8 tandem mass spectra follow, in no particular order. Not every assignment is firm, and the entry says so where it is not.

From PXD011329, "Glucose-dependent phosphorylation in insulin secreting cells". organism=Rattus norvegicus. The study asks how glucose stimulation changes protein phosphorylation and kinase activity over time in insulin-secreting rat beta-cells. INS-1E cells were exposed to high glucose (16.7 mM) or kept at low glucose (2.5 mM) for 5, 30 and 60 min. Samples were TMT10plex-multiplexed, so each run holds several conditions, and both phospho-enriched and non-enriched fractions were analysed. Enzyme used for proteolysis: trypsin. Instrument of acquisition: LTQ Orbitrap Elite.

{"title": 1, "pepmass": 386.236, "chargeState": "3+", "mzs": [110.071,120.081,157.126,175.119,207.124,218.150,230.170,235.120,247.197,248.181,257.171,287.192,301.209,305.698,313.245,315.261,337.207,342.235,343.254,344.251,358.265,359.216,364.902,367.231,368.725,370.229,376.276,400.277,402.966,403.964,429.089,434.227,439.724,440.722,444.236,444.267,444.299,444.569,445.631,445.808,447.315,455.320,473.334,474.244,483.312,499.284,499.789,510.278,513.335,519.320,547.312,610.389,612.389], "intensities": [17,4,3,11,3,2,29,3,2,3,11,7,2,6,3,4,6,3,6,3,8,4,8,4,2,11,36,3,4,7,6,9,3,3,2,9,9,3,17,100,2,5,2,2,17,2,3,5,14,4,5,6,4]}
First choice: unassigned

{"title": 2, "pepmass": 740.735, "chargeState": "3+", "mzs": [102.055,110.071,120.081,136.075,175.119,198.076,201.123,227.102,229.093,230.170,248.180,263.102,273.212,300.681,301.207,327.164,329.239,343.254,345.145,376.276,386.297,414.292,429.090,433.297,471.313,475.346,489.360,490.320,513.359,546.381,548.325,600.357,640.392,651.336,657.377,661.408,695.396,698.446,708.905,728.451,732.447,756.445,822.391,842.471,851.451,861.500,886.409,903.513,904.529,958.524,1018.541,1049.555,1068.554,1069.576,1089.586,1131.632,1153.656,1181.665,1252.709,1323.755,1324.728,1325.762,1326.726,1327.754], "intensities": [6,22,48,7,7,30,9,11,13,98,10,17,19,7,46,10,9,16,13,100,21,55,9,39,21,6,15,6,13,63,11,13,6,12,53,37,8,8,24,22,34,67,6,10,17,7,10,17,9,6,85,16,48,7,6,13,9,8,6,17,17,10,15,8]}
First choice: none found

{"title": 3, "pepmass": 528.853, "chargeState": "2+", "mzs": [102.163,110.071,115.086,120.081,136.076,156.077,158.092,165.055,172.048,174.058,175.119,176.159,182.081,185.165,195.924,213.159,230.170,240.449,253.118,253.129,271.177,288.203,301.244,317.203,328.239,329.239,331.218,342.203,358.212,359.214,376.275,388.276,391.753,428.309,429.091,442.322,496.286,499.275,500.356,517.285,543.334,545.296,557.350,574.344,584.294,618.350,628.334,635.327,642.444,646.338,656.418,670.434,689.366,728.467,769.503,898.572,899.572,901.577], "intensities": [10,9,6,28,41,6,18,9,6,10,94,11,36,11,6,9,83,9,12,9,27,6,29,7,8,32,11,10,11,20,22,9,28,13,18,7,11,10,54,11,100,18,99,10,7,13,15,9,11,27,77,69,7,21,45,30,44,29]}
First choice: [+229.1629]-VLDLVLR 75%
Assignments: 158.092 -> y1-NH3+ | 175.119 -> y1+ | 230.170 -> tag ion | 271.177 -> y2-NH3+ | 288.203 -> y2+ | 301.244 -> a1+ | 329.239 -> b1+ | 342.203 -> internal-LDL | 442.322 -> b2+ | 500.356 -> y4+ | 557.350 -> b3+ | 670.434 -> b4+ | 728.467 -> y6+ | 769.503 -> b5+

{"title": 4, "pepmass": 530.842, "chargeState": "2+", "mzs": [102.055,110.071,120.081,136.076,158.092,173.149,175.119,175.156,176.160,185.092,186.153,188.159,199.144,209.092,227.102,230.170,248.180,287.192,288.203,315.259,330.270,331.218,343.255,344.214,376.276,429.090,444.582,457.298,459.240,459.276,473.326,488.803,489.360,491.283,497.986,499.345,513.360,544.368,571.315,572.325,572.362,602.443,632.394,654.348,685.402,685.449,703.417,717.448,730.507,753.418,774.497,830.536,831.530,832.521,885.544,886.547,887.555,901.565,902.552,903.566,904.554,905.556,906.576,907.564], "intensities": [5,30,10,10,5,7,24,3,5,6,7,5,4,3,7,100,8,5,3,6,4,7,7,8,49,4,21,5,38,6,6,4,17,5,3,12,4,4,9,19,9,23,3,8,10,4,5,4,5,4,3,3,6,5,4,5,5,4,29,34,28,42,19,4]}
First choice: no confident match

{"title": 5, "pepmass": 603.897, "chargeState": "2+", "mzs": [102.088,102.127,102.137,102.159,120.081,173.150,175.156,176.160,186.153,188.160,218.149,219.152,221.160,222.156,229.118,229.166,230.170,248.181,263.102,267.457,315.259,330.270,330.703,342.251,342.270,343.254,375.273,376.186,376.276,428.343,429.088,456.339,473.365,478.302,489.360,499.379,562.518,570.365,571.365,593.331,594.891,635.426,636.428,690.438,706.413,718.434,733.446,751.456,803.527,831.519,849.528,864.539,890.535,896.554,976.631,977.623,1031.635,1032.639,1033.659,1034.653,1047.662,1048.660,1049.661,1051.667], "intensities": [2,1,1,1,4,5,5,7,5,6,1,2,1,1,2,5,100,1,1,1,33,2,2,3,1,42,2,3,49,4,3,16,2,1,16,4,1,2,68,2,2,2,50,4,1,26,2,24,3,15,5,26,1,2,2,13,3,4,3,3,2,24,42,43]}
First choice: unknown

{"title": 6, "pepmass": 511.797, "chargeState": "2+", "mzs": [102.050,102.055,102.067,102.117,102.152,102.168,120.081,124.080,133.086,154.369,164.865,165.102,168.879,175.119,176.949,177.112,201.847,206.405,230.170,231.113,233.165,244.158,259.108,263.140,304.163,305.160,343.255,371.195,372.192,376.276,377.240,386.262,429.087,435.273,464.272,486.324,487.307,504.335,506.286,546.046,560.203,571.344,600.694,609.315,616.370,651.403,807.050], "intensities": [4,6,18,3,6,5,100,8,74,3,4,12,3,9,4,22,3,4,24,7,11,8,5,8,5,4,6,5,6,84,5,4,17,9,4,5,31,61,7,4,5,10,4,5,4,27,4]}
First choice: unassigned

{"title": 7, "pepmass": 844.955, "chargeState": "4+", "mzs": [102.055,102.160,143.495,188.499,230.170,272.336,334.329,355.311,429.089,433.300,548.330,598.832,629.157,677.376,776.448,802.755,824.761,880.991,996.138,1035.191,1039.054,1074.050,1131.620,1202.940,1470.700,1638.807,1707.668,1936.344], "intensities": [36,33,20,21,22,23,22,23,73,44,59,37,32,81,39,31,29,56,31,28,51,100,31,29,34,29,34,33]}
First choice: unassigned

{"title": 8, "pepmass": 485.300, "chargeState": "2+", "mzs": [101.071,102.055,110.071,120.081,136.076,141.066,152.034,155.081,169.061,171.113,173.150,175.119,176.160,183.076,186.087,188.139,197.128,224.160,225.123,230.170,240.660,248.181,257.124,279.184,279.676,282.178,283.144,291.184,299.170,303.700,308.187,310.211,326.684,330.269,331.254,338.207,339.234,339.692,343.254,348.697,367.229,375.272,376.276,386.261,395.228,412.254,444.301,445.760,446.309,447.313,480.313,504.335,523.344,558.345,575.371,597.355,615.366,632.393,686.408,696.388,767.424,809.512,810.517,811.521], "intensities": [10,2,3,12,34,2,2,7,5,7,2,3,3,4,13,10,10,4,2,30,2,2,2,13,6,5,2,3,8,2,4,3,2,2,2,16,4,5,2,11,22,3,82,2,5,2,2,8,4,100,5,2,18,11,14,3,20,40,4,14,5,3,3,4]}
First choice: [+42.0106]-PGVVAQK[+229.1629] 30%
Assignments: 101.071 -> imm Q | 230.170 -> tag ion | 376.276 -> y1+ | 395.228 -> b4+ | 504.335 -> y2+ | 558.345 -> y3-NH3+ | 575.371 -> y3+